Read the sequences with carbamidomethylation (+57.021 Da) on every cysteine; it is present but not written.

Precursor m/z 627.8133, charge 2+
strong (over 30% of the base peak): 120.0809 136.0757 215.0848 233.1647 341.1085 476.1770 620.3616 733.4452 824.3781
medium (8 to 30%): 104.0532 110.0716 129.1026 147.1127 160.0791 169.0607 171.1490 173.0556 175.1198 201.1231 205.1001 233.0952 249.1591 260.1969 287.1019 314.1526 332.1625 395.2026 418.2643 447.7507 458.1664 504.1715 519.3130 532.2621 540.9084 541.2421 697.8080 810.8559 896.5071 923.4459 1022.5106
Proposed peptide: EGN(+0.98)GYITTGTLK
Reliability: 0.95
Chemical formula: C54H87N13O21
Calculated monoisotopic mass: 1253.6139 Da
Matched intensity: 47%
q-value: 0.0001
Organism: Psylliodes chrysocephalus
Measured neutral mass: 1253.612 Da
Labelled peaks:
- 147.1127: y1
- 260.1969: y2
- 418.2643: y4
- 519.3130: y5
- 620.3616: y6
- 733.4452: y7
- 896.5071: y8
- 129.1026: y1-H2O
- 169.0607: b2-H2O
- 341.1085: b4-H2O
- 504.1715: b5-H2O
- 173.0556: int GN(+0.98)
- 136.0757: immonium Y

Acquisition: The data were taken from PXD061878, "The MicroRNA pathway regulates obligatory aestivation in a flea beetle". The sample was obtained from Psylliodes chrysocephalus. Experimental condition: material: whole body, adult females (pool of 4). Protease used: trypsin. Mass spectrometer Q Exactive, fragmentation HCD.